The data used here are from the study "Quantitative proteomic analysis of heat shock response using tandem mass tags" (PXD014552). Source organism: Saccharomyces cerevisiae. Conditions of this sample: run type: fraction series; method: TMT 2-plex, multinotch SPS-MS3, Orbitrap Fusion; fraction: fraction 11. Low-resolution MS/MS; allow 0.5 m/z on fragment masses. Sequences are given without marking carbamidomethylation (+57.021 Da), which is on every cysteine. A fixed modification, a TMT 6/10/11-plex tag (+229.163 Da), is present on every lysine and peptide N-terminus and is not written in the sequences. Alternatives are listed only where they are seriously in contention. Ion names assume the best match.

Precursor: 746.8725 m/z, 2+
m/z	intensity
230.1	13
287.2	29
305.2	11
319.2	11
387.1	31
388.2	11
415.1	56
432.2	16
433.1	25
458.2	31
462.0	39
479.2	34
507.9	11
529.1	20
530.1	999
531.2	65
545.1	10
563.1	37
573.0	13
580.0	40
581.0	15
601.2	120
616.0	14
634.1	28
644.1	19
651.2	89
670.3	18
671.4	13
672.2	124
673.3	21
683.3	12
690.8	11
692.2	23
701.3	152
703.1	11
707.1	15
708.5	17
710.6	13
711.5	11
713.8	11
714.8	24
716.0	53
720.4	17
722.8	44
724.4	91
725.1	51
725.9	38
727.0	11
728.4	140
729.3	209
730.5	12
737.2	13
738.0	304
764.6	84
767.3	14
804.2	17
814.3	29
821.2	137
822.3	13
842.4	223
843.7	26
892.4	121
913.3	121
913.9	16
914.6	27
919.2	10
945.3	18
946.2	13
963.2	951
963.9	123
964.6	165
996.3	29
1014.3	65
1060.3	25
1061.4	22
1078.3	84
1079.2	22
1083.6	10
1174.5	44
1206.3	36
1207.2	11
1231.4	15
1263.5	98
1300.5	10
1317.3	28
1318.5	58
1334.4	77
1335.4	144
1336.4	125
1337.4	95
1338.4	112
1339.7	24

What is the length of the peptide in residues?
The peptide has 13 residues.

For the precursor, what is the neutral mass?
The m/z less the proton mass (1.00728), all multiplied by 2, is 1491.730 Da.

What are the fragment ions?
287.2: b1, 387.1: a2, 415.1: b2, 462.0: y4-NH3, 479.2: y4, 530.1: b3, 531.2: b3 isotope, 563.1: y5-NH3, 580.0: y5, 581.0: y5 isotope, 601.2: b4, 634.1: y6-NH3, 651.2: y6, 672.2: b5, 673.3: b5 isotope, 701.3: a6, 729.3: b6, 738.0: precursor-H2O++, 814.3: a7, 821.2: y8, 822.3: y8 isotope, 842.4: b7, 892.4: y9, 913.3: b8, 963.2: y10, 1014.3: b9, 1060.3: y11-H2O, 1078.3: y11, 1079.2: y11 isotope, 1174.5: b10, 1206.3: y12, 1207.2: y12 isotope, 1318.5: b12

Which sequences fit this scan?
GQDAAGIATCGSR
Estimated probability: 99%

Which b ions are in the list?
b1, b2, b3, b4, b5, b6, b7, b8, b9, b10 and b12.

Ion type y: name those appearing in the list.
y4, y5, y6, y8, y9, y10, y11 and y12.

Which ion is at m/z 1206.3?
The ion at m/z 1206.3 is y12, corresponding to the last 12 residues (QDAAGIATCGSR), charge 1+.

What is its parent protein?
Amidophosphoribosyltransferase (ADE4, P04046), residues 31 to 43.